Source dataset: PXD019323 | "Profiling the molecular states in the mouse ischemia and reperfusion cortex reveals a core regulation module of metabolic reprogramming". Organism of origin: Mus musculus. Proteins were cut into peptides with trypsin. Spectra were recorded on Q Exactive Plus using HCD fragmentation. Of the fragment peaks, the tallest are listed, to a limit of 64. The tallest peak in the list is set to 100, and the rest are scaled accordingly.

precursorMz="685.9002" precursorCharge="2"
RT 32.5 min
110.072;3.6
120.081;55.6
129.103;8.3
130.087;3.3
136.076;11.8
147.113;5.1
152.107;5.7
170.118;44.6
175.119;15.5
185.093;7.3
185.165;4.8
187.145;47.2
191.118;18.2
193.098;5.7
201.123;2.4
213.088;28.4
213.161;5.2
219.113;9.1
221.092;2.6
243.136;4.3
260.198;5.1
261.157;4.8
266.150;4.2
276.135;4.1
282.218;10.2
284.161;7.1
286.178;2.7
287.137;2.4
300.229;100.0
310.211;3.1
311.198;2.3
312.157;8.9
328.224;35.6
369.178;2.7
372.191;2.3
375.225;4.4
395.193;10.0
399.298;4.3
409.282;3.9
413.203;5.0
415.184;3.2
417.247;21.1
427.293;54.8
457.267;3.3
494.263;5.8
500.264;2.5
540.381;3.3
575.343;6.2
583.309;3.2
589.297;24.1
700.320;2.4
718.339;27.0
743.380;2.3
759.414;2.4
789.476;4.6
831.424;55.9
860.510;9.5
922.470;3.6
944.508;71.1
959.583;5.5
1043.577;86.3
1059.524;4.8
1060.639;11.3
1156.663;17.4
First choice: K(+86.04)LVIIEGDLER (high, 90%)
Modifications: hydroxyisobutyrylation on K1
Formula: C61H107N15O20
Calculated mass: 1369.7817 Da
Precursor error: +3.0 ppm
Intensity explained: 63%
Backbone bonds with an ion: 8 of 10
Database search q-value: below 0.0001
Observed mass: 1369.786 Da
Fragment matches:
110.072;3.6 ?
120.081;55.6 ?
129.103;8.3 ?
130.087;3.3 ?
136.076;11.8 ?
147.113;5.1 ?
152.107;5.7 ?
170.118;44.6 ?
175.119;15.5 y1+
185.093;7.3 ?
185.165;4.8 int LV-CO
187.145;47.2 a1+
191.118;18.2 ?
193.098;5.7 ?
201.123;2.4 ?
213.088;28.4 ?
213.161;5.2 int LV
219.113;9.1 ?
221.092;2.6 ?
243.136;4.3 int IE
260.198;5.1 ?
261.157;4.8 ?
266.150;4.2 ?
276.135;4.1 ?
282.218;10.2 ?
284.161;7.1 ?
286.178;2.7 ?
287.137;2.4 y2-NH3+
300.229;100.0 a2+
310.211;3.1 b2-H2O+
311.198;2.3 b2-NH3+
312.157;8.9 ?
328.224;35.6 b2+
369.178;2.7 ?
372.191;2.3 ?
375.225;4.4 ?
395.193;10.0 ?
399.298;4.3 a3+
409.282;3.9 b3-H2O+
413.203;5.0 ?
415.184;3.2 int IEGD
417.247;21.1 y3+
427.293;54.8 b3+
457.267;3.3 ?
494.263;5.8 ?
500.264;2.5 ?
540.381;3.3 b4+
575.343;6.2 ?
583.309;3.2 ?
589.297;24.1 y5+
700.320;2.4 ?
718.339;27.0 y6+
743.380;2.3 ?
759.414;2.4 ?
789.476;4.6 ?
831.424;55.9 y7+
860.510;9.5 ?
922.470;3.6 ?
944.508;71.1 y8+
959.583;5.5 ?
1043.577;86.3 y9+
1059.524;4.8 ?
1060.639;11.3 ?
1156.663;17.4 y10+